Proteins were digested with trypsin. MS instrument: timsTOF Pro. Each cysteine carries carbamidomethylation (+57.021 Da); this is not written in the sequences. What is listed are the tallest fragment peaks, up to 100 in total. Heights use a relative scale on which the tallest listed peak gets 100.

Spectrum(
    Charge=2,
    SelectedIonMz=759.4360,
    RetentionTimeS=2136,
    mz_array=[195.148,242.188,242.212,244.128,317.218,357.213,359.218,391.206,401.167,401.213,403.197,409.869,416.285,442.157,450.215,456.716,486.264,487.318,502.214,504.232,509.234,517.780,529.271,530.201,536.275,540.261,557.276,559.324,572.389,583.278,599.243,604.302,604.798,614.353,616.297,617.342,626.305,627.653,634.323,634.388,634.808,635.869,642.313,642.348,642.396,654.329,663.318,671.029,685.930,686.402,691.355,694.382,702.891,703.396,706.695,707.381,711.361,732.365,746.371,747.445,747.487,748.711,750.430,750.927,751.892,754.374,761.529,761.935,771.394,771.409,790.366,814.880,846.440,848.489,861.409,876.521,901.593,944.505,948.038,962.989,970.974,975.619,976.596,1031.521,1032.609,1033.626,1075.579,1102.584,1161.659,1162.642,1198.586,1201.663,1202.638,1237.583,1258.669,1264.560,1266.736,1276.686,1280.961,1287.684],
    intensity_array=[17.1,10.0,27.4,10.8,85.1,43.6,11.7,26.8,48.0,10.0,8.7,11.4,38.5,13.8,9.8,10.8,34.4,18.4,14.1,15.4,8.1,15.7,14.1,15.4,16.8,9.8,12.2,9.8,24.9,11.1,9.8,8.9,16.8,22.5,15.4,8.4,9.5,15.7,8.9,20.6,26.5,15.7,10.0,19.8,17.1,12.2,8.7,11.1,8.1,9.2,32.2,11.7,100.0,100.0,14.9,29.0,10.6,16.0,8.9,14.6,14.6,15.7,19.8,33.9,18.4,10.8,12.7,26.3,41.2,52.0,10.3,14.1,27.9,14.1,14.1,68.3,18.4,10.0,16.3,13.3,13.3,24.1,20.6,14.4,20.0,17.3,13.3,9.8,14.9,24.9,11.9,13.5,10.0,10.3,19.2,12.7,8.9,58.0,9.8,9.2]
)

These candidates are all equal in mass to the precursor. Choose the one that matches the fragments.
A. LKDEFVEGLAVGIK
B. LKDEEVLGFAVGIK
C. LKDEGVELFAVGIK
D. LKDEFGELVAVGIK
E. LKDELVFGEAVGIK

Which one? C, LKDEGVELFAVGIK. Series b and y, matched ions: 14 for A, 15 for B, 19 for C, 14 for D and 14 for E.

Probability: 99%
Peak assignments:
y3+ +GIK	317.218
y4+ +V	416.285
y5+ +A	487.318
y6+ +F	634.388
y7+ +L	747.487
y8+ +E	876.521
y10+ +GV	1032.609
y11+ +E	1161.659
y12+ +D	1276.686
y13++ +K	702.891
b2+ +LK	242.188
b3+ +D	357.213
b4+ +E	486.264
b6+ +GV	642.348
b7+ +E	771.394
b9+ +LF	1031.521
b10+ +A	1102.584
b11+ +V	1201.663
b12+ +G	1258.669
y13-NH3++	694.382
b7-NH3+	754.374
a6+	614.353
precursor-H2O++	750.430
precursor-NH3++	750.927
internal DEGV	401.167
y13++ M+1	703.396